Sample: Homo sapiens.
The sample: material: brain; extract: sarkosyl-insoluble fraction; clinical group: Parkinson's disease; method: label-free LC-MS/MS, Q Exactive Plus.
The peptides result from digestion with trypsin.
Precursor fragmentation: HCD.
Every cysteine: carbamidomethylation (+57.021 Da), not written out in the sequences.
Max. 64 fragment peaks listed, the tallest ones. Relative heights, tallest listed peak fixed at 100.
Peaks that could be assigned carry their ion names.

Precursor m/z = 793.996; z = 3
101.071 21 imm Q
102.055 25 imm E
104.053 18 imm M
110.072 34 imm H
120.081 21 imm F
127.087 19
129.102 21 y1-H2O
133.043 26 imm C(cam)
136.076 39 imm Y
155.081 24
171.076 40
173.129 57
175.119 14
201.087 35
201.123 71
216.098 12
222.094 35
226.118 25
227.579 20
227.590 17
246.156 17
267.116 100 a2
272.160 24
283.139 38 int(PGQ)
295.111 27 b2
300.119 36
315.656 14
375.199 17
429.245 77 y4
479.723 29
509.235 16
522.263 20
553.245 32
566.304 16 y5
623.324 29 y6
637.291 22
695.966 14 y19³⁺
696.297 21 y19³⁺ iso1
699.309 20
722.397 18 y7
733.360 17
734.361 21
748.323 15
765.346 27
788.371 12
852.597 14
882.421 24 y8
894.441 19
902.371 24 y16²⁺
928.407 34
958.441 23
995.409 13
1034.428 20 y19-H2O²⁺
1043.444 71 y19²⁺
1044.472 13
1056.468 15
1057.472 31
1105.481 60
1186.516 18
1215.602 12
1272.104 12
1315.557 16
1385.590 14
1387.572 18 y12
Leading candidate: MYPGQGPFDTCEDCVGHPQGK
ID confidence: 90%
Explained intensity: 41% | Bond coverage: 8 of 20 | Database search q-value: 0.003 | Protein match: Disks large-associated protein 3 (DLGAP3, O95886) | Location: 92-112 | Protein's organism: Homo sapiens | Precursor neutral mass: 2378.966 Da
Further peaks fit a co-eluting peptide: SLAEEQYQDFEAR (2+), giving y1 175.119, b2 201.123, y2 246.156, b3 272.160, y3 375.199, y4 522.263, y5 637.291, y6 765.346, y8 1056.468, y11 1385.590